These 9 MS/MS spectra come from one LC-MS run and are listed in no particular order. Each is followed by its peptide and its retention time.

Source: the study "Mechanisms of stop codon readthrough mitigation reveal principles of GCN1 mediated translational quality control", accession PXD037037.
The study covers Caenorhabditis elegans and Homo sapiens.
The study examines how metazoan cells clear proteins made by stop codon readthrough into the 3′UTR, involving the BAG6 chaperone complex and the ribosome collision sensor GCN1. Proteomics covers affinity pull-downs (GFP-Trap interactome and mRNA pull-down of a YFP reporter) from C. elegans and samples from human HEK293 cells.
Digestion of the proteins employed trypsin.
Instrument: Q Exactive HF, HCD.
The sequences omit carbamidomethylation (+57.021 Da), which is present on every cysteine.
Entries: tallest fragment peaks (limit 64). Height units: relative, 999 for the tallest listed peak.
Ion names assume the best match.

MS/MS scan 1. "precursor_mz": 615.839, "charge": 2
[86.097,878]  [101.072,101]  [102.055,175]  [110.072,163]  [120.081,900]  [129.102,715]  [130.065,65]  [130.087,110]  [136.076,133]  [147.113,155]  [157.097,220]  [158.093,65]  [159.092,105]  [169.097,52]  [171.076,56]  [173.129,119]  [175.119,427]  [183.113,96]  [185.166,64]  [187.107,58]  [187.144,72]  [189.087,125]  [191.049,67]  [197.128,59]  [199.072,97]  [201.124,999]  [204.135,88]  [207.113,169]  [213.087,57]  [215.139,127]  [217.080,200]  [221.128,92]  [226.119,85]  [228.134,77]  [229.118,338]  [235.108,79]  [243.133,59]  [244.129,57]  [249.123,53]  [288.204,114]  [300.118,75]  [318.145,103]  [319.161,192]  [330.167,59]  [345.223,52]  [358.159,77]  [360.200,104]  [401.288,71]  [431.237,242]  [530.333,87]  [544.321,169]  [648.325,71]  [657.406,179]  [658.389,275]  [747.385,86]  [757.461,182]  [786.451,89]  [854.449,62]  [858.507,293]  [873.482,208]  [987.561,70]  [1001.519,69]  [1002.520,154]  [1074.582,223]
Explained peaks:
- y1 +R, 175.119
- y2 +I, 288.204
- y3 +I, 401.288
- y4 +E, 530.333
- y5 +Q, 658.389
- y6 +V, 757.461
- y7 +T, 858.507
- y8 +E, 987.561
- y9 +S, 1074.582
- b2 +GV, 157.097
- b3 +S, 244.129
- y1-NH3, 158.093
- b3-H2O, 226.119
- a2, 129.102
- int. ETV, 330.167
- immonium L/I, 86.097
- immonium Q, 101.072
- immonium E, 102.055
Top candidate: GVSETVQEIIR (prob. 99%)
Probable second peptide in the scan: DLESELIAGQR, charge 2, m/z 615.82; its peaks: b2 229.118, y3 360.200, y4 431.237, y5 544.321, y6 657.406, y7 786.451, y8 873.482, y9 1002.520
Retention time: 104.1 min

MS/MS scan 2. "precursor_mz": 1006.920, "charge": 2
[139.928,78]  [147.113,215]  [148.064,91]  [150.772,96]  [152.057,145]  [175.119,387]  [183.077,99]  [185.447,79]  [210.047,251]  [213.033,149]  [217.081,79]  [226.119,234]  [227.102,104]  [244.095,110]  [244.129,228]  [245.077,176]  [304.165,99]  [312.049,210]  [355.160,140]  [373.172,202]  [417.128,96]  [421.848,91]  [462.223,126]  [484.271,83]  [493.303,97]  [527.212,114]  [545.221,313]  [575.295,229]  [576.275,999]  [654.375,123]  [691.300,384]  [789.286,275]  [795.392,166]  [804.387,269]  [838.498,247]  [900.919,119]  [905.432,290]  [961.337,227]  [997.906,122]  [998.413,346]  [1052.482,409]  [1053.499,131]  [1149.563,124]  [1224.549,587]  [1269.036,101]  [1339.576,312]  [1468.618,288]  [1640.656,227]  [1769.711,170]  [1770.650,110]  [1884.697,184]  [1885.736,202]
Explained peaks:
- y1 +R, 175.119
- y2 +E, 304.165
- y5 +NGT, 576.275
- y6 +D, 691.300
- y7 +I, 804.387
- y8 +T, 905.432
- y11 +GDF, 1224.549
- y12 +D, 1339.576
- y13 +E, 1468.618
- y15 +GD, 1640.656
- y16 +E, 1769.711
- b2 +KD, 244.129
- b3 +E, 373.172
- b5 +GD, 545.221
- b7 +ED, 789.286
- b9 +GD, 961.337
- b2-H2O, 226.119
- b2-NH3, 227.102
- b3-H2O, 355.160
- b5-H2O, 527.212
- precursor-H2O++, 997.906
- precursor-NH3++, 998.413
- int. DE-CO, 217.081
- int. DE, 245.077
- int. DEGD, 417.128
Top candidate: KDEGDEDGDFTIDNGTER (prob. 95%) or DKEGDEDGDFTIDNGTER (prob. 5%)
The order of two neighbouring residues is in doubt.
Retention time: 54.8 min

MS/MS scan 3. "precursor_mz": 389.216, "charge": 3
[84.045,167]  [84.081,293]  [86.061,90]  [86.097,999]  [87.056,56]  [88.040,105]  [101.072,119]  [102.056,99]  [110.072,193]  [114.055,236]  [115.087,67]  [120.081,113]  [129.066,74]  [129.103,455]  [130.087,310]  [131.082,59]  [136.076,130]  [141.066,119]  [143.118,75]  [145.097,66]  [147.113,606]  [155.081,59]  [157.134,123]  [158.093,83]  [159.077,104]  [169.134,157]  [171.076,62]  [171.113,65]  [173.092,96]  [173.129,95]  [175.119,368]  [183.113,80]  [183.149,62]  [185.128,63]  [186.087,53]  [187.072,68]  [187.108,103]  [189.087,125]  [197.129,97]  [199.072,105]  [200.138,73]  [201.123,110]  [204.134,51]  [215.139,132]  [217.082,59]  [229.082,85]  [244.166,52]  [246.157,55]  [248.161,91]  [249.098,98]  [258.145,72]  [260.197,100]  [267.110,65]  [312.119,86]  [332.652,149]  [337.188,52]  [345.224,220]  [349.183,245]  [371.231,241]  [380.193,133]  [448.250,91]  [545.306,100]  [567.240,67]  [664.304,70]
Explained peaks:
- y1 +R, 175.119
- y3 +SS, 349.183
- y4 +V, 448.250
- y5 +P, 545.306
- y6++ +Q, 337.188
- b3 +IEH, 380.193
- y1-NH3, 158.093
- a2, 215.139
- immonium E-H2O, 84.045
- immonium L/I, 86.097
- immonium Q, 101.072
- immonium E, 102.056
- immonium H, 110.072
Top candidate: IEHLQPVSSR (prob. 99%)
Retention time: 32.2 min

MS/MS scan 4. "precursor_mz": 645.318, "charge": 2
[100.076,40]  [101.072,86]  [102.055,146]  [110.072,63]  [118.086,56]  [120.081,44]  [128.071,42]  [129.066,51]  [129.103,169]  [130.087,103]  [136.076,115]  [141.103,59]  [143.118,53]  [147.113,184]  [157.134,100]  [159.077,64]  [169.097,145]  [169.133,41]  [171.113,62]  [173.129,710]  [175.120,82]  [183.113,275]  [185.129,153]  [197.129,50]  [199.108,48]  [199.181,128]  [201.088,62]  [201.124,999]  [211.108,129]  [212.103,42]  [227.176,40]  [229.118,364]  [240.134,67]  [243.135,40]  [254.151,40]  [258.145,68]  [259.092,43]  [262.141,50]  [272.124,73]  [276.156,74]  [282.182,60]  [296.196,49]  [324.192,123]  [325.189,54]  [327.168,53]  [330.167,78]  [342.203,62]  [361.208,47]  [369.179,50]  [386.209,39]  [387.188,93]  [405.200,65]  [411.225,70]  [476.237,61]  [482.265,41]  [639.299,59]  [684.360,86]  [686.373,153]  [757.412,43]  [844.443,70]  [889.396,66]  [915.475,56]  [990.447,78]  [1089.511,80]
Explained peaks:
- y1 +K, 147.113
- y2 +D, 262.141
- y3 +V, 361.208
- y4 +D, 476.237
- y5 +Y, 639.299
- y7 +SY, 889.396
- y8 +T, 990.447
- y9 +V, 1089.511
- b2 +TV, 201.124
- y1-H2O, 129.103
- y1-NH3, 130.087
- b2-H2O, 183.113
- b3-H2O, 282.182
- a2, 173.129
- immonium Y, 136.076
Top candidate: TVVTSYYDVDK (prob. 99%)
Retention time: 71.0 min

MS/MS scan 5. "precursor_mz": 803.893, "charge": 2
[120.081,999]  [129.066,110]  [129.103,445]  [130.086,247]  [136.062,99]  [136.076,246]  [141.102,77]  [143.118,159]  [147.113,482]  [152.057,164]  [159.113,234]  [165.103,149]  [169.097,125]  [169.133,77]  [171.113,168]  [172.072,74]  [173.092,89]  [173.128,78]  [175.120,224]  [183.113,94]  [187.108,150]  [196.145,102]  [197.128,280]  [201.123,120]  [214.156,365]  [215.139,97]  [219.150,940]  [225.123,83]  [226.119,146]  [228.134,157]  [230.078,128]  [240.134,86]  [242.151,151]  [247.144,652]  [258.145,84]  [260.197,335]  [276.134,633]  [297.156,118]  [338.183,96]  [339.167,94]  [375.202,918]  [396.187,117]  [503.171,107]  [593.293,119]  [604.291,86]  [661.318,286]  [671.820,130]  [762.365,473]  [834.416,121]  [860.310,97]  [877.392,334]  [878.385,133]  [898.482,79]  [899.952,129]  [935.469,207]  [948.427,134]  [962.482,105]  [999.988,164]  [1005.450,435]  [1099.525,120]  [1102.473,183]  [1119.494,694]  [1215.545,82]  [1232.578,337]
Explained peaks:
- y1 +K, 147.113
- y2 +L, 260.197
- y5 +NDD, 604.291
- y6 +G, 661.318
- y7 +T, 762.365
- y8 +D, 877.392
- y9 +A, 948.427
- y10 +G, 1005.450
- y11 +N, 1119.494
- b2 +VF, 247.144
- b3 +Q, 375.202
- y1-H2O, 129.103
- y1-NH3, 130.086
- y11-NH3, 1102.473
- y13-H2O++, 671.820
- b11-H2O, 1099.525
- a2, 219.150
- int. GA, 129.066
- int. NG, 172.072
- int. QI-CO, 214.156
- int. IN, 228.134
- int. ND, 230.078
- int. QI, 242.151
- int. FQ, 276.134
- immonium F, 120.081
Top candidate: VFQINGADTGNDDLK (prob. 99%)
Retention time: 85.3 min

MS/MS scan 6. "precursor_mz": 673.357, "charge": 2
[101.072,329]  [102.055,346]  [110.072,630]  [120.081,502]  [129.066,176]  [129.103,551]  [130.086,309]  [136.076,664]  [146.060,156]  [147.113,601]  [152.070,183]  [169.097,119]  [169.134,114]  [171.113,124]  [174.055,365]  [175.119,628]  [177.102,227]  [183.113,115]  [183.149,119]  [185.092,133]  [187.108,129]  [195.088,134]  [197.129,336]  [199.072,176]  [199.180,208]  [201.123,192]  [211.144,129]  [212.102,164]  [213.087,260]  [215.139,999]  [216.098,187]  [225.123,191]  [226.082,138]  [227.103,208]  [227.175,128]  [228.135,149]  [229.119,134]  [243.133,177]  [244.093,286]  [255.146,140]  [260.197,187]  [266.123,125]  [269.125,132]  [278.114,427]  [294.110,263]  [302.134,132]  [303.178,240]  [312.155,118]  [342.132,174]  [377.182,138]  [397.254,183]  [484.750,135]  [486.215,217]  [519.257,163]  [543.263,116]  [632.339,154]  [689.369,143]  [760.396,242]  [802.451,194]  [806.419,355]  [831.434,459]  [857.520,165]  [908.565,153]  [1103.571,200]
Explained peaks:
- y1 +K, 147.113
- y2 +I, 260.197
- y3 +H, 397.254
- y5 +YE, 689.369
- y6 +L, 802.451
- y9 +SDV, 1103.571
- b2 +EI, 243.133
- y1-H2O, 129.103
- y1-NH3, 130.086
- b2-H2O, 225.123
- b3-H2O, 312.155
- a1, 102.055
- a2, 215.139
- int. SDV, 302.134
- immonium H, 110.072
- immonium Y, 136.076
Top candidate: EISDVLYEHIK (prob. 99%)
Retention time: 96.4 min

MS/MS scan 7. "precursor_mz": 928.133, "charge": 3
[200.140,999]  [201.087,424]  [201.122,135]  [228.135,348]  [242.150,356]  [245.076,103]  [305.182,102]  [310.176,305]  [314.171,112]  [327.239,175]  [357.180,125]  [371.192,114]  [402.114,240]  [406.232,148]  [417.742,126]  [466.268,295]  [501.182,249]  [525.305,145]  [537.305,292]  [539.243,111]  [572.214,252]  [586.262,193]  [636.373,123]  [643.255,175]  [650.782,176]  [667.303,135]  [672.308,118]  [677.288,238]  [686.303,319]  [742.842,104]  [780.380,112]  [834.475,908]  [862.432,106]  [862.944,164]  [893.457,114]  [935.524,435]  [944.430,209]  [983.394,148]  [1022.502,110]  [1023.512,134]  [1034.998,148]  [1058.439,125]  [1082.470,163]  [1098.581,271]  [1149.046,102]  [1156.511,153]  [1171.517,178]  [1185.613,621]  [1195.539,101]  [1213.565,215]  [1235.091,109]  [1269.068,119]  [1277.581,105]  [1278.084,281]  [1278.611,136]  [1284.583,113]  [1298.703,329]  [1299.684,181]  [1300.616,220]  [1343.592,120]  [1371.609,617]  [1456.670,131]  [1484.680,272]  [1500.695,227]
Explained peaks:
- y2 +YK, 310.176
- y4 +GV, 466.268
- y5 +A, 537.305
- y6 +V, 636.373
- y8 +PT, 834.475
- y8++, 417.742
- y9 +T, 935.524
- y10 +Y, 1098.581
- y11 +S, 1185.613
- y12 +L, 1298.703
- y23++, 1235.091
- b2 +AE, 201.087
- b3 +I, 314.171
- b4 +G, 371.192
- b8, 944.430
- b10 +PD, 1156.511
- b12++ +GS, 650.782
- b13 +A, 1371.609
- b13++, 686.303
- b14 +I, 1484.680
- b14++, 742.842
- y17-NH3++, 862.944
- b13-H2O++, 677.288
- int. LS, 201.122
- int. VAG, 228.135
- int. PTVAGV, 525.305
Top candidate: AEIGCQERPDGSAILSYTPTVAGVYK (prob. 99%)
Retention time: 127.3 min

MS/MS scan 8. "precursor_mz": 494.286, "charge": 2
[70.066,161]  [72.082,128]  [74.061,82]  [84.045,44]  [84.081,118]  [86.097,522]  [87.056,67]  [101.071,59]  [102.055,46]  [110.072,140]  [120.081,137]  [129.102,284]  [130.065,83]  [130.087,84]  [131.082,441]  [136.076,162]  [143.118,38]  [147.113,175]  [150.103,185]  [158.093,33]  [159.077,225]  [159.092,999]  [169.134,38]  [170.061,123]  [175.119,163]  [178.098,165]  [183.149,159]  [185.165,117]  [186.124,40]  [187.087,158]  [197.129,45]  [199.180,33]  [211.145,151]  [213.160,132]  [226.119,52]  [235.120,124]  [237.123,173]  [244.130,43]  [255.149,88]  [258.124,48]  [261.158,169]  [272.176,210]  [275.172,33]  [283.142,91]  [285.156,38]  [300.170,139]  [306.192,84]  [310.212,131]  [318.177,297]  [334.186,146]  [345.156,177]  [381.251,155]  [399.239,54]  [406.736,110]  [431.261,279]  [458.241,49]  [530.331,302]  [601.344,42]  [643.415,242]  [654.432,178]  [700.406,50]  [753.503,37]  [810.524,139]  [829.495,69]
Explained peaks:
- y1 +K, 147.113
- y2 +N, 261.158
- y3 +G, 318.177
- y4 +I, 431.261
- y5 +V, 530.331
- y6 +L, 643.415
- y7 +W, 829.495
- b2 +SA, 159.077
- b3 +W, 345.156
- b4 +L, 458.241
- y1-H2O, 129.102
- y1-NH3, 130.087
- y2-NH3, 244.130
- y7-NH3++, 406.736
- a2, 131.082
- int. LV-CO, 185.165
- int. LV, 213.160
- int. AW, 258.124
- int. WL-CO, 272.176
- int. IGN, 285.156
- int. WL, 300.170
- int. WLV, 399.239
- immonium V, 72.082
- immonium K-NH3, 84.081
- immonium L/I, 86.097
- immonium N, 87.056
- immonium W, 159.092
Top candidate: SAWLVIGNK (prob. 99%)
Retention time: 99.1 min

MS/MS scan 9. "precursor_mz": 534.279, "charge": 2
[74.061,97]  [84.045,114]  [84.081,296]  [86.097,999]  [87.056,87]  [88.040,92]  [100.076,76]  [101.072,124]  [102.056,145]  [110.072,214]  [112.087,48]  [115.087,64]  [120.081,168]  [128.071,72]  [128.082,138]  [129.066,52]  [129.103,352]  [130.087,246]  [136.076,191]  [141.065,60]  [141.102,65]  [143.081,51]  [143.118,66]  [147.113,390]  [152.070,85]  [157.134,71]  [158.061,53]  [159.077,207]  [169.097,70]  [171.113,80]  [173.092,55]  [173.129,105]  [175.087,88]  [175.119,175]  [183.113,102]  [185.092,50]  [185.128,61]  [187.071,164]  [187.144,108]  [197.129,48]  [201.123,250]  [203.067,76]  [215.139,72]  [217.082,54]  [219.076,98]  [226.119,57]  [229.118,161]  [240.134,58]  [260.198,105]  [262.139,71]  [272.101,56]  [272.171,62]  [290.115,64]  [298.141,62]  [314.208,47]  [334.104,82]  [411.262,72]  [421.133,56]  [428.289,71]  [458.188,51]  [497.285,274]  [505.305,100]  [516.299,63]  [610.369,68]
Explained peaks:
- y1 +R, 175.119
- y2 +P, 272.171
- y4 +PQ, 497.285
- y5 +I, 610.369
- b2 +LD, 229.118
- b4 +ND, 458.188
- a2, 201.123
- immonium Q-NH3, 84.045
- immonium L/I, 86.097
- immonium N, 87.056
- immonium D, 88.040
- immonium Q, 101.072
- immonium R-NH3, 112.087
Top candidate: LDNDIPQPR (prob. 98%)
Retention time: 51.5 min